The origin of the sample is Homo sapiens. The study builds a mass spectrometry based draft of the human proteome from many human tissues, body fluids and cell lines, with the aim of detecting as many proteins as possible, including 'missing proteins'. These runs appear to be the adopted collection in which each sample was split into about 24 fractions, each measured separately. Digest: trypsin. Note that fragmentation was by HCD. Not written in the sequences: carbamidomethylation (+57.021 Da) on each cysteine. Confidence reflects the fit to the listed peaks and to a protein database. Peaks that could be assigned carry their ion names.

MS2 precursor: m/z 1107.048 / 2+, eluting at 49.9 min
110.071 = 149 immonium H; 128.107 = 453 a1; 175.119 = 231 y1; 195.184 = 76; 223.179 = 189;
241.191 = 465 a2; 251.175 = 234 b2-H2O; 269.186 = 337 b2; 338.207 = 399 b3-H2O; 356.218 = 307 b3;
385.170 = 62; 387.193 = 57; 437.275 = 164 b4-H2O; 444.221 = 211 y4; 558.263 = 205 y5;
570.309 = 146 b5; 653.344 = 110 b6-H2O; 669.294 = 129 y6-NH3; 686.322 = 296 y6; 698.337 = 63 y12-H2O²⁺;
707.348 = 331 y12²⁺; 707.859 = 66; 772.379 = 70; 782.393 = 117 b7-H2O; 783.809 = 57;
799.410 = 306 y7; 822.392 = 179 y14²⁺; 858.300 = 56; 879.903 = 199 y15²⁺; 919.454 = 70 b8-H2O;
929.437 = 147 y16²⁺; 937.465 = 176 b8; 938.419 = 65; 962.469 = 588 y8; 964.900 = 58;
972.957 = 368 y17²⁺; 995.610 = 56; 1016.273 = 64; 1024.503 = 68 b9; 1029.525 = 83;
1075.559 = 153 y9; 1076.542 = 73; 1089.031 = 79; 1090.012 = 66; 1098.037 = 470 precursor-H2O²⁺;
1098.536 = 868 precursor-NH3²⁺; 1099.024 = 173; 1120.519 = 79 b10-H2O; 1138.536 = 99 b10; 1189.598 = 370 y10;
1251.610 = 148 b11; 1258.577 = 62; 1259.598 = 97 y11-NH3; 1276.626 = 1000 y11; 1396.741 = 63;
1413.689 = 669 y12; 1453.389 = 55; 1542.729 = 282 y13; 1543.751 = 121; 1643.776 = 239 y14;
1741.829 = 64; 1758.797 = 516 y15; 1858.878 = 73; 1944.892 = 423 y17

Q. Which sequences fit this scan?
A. (+42.01)-LISVDTEHSNIYLQNGPDR
Conf.: almost certain, 99%

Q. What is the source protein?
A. Ceruloplasmin (CP, P00450), residues 44 to 62.